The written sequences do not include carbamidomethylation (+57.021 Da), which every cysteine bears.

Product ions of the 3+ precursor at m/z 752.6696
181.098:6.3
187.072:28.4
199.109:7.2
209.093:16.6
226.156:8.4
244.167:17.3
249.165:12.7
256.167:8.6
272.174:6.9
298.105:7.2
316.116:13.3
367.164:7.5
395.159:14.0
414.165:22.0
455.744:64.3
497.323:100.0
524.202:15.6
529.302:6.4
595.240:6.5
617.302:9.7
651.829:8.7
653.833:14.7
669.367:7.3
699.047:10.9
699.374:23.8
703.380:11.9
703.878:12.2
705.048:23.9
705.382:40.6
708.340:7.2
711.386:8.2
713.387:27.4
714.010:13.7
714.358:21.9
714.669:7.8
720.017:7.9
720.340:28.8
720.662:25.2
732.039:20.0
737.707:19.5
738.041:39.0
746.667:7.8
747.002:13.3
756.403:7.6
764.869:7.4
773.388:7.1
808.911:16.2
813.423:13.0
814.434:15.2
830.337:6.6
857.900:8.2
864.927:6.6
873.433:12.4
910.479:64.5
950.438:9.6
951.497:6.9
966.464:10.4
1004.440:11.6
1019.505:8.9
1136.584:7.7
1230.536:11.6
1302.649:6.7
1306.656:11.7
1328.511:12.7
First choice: EPGEEADKPS[+79.9663]PEPGSGDPKPR - 99%
Mods: phosphorylation on S10
Chemical formula: C91H143N26O39P
Precursor mass error: +5.6 ppm
Share of listed intensity explained: 52%
Bond coverage: 9 of 20
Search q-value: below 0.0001
Protein's organism: Mus musculus
Observed mass: 2254.987 Da
Ion assignments: y4 497.323, y9 910.479, y9^2 455.744, internal-GE 187.072, internal-PGSGD 414.165, b2-H2O 209.093, y16-H3PO4^2 808.911, b5-H2O 524.202, b4-H2O 395.159, parent-NH3^3 747.002, internal-GEE 316.116, y8 813.423, b12-H2O 1328.511, y4^2 249.165, y17-H3PO4^2 873.433, y19-H3PO4^2 966.464, y13-H3PO4^2 651.829, internal-KP 226.156, y16^2 857.900, parent-H3PO4^3 720.017, parent-H2O^3 746.667, y11 1136.584, y7 756.403, y14^2 764.869, y6 669.367, a2 199.109, internal-GEE-H2O 298.105, y15-H3PO4^2 773.388, y2 272.174, y13-H3PO4 1302.649, b6-H2O 595.240

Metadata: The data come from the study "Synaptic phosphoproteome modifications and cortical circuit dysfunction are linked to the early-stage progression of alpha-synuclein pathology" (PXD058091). Species: Mus musculus. Recorded for this sample: strain: C57; material: sensorimotor cortex homogenate; treatment: alpha-synuclein preformed fibrils; time: 3 months post-injection; extract: phosphopeptide enrichment (PolyMAC). Protease: trypsin. These are HCD spectra acquired on Orbitrap Fusion Lumos.